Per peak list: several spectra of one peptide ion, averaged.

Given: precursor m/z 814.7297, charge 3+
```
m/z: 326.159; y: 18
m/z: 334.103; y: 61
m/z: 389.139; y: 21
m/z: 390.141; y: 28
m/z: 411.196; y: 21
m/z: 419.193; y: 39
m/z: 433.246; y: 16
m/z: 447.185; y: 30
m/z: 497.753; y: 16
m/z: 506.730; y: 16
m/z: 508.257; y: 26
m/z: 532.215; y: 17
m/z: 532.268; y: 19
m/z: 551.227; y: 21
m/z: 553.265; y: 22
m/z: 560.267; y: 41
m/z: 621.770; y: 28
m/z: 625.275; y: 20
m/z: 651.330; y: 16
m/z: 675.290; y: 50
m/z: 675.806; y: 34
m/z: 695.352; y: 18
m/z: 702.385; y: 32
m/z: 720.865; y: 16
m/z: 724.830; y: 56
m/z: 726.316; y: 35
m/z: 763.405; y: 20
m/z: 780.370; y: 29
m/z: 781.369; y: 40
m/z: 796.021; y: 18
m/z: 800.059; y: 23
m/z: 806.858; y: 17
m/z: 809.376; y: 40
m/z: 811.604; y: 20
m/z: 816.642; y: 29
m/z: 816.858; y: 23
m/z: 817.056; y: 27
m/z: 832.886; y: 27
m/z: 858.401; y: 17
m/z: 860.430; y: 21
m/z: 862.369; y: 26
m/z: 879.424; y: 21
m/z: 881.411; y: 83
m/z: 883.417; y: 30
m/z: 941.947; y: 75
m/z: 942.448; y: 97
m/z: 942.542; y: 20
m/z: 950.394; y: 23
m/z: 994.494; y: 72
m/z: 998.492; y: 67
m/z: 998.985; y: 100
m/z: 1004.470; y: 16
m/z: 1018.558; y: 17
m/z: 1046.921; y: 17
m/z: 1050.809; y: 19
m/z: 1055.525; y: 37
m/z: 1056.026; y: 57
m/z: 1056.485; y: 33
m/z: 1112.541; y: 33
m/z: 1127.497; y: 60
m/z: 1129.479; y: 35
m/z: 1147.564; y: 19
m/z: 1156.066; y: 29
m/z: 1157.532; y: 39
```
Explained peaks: 326.16 y5++, 334.10 b3, 419.19 a4, 433.25 internal-IYR, 447.19 b4, 497.75 y8++, 532.27 a5, 553.27 b9++, 560.27 b5, 651.33 y5, 675.29 b11++, 724.83 b12++, 780.37 y6, 781.37 b13++, 860.43 y14++, 879.42 b7, 881.41 y7, 941.95 y15++, 942.45 y15++ 13C, 994.49 y8, 998.49 y16++, 998.99 y16++ 13C, 1112.54 y18++, 1147.56 y19-NH3++, 1156.07 y19++
Top candidate: MSDLIYRPEDEVLTELEN[Deamidated]FK
Confidence in the match: secure
Modified residues: deamidation on N18; Intensity explained: 51%; Residues whose order the peaks leave open: P8-E9, D10-E11, L16-K20

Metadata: The sample material stems from Zea mays. Fragment ions were generated by CID.